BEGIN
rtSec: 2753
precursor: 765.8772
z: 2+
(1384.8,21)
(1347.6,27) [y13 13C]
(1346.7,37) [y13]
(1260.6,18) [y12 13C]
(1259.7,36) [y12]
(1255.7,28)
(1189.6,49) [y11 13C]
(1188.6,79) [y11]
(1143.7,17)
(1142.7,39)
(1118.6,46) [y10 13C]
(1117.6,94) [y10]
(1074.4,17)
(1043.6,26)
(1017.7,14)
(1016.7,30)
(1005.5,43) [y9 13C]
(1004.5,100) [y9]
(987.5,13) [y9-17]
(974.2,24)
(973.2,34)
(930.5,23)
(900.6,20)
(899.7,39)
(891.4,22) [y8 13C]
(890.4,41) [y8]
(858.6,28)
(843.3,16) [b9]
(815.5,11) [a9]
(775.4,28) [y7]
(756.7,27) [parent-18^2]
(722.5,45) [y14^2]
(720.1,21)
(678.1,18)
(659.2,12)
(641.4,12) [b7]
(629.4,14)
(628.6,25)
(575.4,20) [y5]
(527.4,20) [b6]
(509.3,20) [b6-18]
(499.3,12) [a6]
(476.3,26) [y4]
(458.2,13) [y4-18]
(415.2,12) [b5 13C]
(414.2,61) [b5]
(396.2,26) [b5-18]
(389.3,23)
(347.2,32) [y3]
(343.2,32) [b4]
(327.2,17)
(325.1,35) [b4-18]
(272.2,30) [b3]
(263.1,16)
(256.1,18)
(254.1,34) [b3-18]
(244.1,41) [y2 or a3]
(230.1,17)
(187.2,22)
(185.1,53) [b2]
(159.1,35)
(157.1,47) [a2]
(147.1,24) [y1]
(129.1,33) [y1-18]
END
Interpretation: SPSAALNDSLVECPK
Match confidence: high
Mods: none
Chemical formula: C64H107N17O24S
Precursor error: +0.2 ppm
Matched intensity: 69%
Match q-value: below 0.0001
Organism: Mus musculus
Neutral mass: 1529.740 Da
Stretches of unproven order: C13-P14

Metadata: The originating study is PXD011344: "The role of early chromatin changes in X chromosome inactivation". Species of origin: Mus musculus. Sample details: strain: TX1072 female embryonic stem cell line or derived clone; material: embryonic stem cell nuclear extract; extract: anti-FLAG immunoprecipitation, on-bead digest. The sample was digested using trypsin. Fragmentation: HCD; instrument: Orbitrap Fusion. Fragment m/z values are accurate only to about 0.5.